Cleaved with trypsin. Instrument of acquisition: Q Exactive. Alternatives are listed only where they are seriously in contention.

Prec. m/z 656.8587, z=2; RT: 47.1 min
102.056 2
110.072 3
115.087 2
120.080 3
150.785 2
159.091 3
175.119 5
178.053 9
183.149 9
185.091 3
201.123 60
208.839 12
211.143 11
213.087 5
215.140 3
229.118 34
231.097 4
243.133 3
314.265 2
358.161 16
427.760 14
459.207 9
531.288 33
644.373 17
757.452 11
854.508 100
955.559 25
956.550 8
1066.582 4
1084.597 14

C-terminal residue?
Residue: arginine (R).

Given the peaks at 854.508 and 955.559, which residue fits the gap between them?
It works out to 101.051, which fits threonine (T) (residue mass 101.048).

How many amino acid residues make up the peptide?
12 amino acid residues.

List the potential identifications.
DLETPLIGAVER
Confidence in the match: secure, 99%

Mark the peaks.
y(1): 175.12
y(5): 531.29
y(6): 644.37
y(7): 757.45
y(8): 854.51
y(8)²⁺: 427.76
y(9): 955.56
y(10): 1084.60
b(2): 229.12
b(3): 358.16
b(4): 459.21
y(10)-H2O: 1066.58
a(2): 201.12
int PL-CO: 183.15
int PL: 211.14
int ET-H2O: 213.09
int LE-CO: 215.14
int ET: 231.10
int LE: 243.13
immonium E: 102.06

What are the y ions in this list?
y1, y5, y6, y7, y8, y9 and y10.